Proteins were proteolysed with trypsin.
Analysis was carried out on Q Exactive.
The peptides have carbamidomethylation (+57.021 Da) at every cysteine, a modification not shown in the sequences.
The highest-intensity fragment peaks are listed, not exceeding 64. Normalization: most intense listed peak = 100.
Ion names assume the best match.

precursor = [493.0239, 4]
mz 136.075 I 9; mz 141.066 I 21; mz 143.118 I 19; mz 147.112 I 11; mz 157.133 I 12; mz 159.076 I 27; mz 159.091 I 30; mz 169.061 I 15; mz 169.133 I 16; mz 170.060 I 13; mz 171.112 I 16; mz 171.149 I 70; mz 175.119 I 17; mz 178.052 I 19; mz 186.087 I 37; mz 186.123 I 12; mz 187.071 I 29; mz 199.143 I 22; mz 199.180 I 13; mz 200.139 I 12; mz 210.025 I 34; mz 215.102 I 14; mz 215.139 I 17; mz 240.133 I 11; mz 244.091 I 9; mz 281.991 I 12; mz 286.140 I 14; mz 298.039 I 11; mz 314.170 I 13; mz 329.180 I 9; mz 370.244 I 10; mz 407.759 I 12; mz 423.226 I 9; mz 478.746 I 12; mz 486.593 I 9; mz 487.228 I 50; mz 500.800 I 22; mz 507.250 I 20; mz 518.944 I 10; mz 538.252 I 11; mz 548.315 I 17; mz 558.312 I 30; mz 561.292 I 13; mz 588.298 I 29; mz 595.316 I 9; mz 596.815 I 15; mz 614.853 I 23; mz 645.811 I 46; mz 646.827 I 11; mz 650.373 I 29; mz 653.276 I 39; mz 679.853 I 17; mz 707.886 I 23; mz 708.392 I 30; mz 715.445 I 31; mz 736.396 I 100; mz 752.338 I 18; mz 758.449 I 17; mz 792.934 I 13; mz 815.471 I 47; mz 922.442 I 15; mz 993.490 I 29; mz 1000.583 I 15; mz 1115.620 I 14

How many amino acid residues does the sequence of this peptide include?
20 residues in total.

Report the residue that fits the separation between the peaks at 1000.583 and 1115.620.
The observed gap, 115.037, agrees with the residue mass of aspartate (D), 115.027.

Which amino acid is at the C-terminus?
Arginine, i.e. R.

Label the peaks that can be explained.
175.12  y1
548.32  y5
758.45  y7
815.47  y8
1000.58  y10
500.80  y10^2
1115.62  y11
558.31  y11^2
614.85  y12^2
650.37  y13^2
707.89  y14^2
736.40  y15^2
792.93  y16^2
199.14  b2
314.17  b3
171.15  a2
244.09  internal GN[+0.9840]A
286.14  internal VDA
708.39  y14^2 M+1

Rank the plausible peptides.
VVDALGN[+0.9840]AIDGKGPIGSKTR - almost certain

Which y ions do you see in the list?
y1, y5, y7, y8, y10, y11, y12, y13, y14, y15 and y16.